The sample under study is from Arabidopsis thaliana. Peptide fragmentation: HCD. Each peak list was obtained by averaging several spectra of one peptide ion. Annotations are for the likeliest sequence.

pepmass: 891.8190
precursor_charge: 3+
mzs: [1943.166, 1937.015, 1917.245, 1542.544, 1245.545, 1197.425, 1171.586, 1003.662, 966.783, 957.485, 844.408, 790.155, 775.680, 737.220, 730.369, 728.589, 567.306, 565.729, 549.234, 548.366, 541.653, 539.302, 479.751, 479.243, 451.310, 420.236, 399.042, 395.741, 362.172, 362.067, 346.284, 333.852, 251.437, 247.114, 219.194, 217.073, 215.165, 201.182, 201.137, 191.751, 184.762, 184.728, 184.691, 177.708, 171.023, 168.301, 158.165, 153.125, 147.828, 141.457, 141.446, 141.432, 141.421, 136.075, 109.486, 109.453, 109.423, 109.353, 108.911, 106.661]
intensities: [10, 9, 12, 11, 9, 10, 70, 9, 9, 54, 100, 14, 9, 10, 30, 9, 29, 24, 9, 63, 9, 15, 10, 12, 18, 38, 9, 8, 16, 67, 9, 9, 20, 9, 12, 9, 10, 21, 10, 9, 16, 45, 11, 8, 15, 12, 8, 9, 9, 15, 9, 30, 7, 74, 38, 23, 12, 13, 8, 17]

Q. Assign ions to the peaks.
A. y1 (451.31), y2 (548.37), b1 (420.24), b2 (567.31), b3 (730.37), b4 (844.41), b5 (957.49), b7 (1171.59), a2 (539.30), Y immonium (136.08)

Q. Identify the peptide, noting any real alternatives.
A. (itraq8)-DFYNLVDVYLDAVFFPK(itraq8) - confident, 99%